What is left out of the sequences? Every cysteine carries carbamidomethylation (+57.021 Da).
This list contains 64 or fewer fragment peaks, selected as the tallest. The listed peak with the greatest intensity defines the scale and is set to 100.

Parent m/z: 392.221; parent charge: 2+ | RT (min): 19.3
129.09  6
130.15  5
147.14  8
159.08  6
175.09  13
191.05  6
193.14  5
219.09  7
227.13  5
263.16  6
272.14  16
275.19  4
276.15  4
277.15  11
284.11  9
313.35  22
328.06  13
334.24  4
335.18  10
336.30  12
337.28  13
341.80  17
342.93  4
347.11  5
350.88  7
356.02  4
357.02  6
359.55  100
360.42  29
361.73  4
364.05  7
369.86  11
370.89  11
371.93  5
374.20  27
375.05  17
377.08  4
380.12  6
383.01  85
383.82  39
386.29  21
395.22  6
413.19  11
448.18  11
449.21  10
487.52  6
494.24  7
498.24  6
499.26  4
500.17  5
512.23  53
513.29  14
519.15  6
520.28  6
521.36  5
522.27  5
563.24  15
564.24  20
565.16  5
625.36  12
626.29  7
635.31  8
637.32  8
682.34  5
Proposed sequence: TGIVEHK
ID confidence: 99%
Modifications: none
Calculated mass: 782.4287 Da
Explained intensity: 35%
Bond coverage: 6 of 6
Protein: Bifunctional protein GlmU (glmU, P0ACC8)
Residues: 150-156
Protein's organism: Escherichia coli
Fragment assignments: precursor-H2O 2+ at 383.01; y4 at 512.23; y5 2+ at 313.35; y6 2+ at 341.80; b3 at 272.14; y4 iso1 at 513.29; y5 at 625.36; y3 at 413.19; y2 at 284.11; y1 at 147.14; b6 at 637.32; y4-H2O at 494.24; y1-H2O at 129.09; y3-H2O at 395.22; b2 at 159.08; b5 at 500.17; y6 at 682.34

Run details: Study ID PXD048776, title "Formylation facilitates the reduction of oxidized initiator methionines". Organism of origin: Escherichia coli. Sample conditions: method: C18 nanoLC, Orbitrap Fusion Lumos, positive mode, DDA CID. Protease for the digest: trypsin. Spectra were acquired by CID fragmentation. The fragment scans are low resolution (about ±0.5 m/z).